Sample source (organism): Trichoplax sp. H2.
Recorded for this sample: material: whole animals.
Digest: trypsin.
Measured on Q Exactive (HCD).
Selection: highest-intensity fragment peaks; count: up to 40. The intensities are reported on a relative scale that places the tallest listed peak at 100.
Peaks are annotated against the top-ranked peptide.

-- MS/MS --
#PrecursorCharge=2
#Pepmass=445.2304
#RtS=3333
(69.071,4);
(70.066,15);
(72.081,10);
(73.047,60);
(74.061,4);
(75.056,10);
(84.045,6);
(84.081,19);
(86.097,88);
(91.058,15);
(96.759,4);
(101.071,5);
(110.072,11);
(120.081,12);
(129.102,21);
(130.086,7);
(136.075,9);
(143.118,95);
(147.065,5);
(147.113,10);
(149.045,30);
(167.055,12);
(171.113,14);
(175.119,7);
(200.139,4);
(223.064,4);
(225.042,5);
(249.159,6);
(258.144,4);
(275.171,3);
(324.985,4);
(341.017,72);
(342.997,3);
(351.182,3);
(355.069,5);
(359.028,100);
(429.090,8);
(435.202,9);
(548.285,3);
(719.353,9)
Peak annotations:
84.045 Q-NH3 immonium
84.081 K-NH3 immonium
86.097 L/I immonium
101.071 Q immonium
129.102 y1-H2O
130.086 y1-NH3
143.118 a2
147.113 y1
171.113 b2
200.139 a3
258.144 y2-NH3
275.171 y2
435.202 y3
548.285 y4
719.353 y6
Candidate sequences: {"GIGNIC[+57.0215]QK": 0.99}
Modifications: carbamidomethylation on C6 | Calculated monoisotopic mass: 888.4487 Da | Precursor error: -2.8 ppm | Matched intensity: 42% | Protein match: L-serine ammonia-lyase (TRIADDRAFT_28057, B3S1X5) | Neutral mass: 888.446 Da | Residues the ladder does not order: G1-I2, G3-N4